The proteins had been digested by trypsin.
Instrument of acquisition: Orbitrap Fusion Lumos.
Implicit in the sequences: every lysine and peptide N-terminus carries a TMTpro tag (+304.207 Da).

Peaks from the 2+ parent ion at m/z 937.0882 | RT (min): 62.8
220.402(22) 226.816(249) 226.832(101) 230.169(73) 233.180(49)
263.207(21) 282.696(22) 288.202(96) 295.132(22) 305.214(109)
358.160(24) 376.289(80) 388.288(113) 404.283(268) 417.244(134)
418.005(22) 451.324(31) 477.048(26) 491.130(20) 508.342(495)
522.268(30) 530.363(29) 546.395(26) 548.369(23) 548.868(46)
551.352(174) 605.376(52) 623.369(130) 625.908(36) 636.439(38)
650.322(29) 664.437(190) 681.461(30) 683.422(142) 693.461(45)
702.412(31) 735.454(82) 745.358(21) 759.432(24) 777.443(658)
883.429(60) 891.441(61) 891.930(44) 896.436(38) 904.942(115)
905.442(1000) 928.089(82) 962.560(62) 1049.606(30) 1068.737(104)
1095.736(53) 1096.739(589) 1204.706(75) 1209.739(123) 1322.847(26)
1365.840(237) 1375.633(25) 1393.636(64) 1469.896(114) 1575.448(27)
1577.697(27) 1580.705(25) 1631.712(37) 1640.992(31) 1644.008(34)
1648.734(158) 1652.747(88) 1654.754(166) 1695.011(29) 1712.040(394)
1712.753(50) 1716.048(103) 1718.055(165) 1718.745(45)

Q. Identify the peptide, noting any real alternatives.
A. VFIKPGN(deam)GK
Estimated confidence: confident
Next best: n/a

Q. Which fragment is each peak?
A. 777.443 is y5, 1096.739 is b4, 508.342 is y2, 404.283 is b1, 1365.840 is b7, 664.437 is b3, 551.352 is b2, 683.422 is b7^2, 623.369 is y3, 1209.739 is y6, 1469.896 is y8, 305.214 is whole tag, 1068.737 is a4, 735.454 is y8^2, 928.089 is prec-H2O^2, 376.289 is a1, 605.376 is y6^2, 548.868 is b4^2, 693.461 is internal FIK, 636.439 is a3, 625.908 is b6^2, 702.412 is internal KPGN(deam), 451.324 is y1, 530.363 is internal KP, 546.395 is internal IK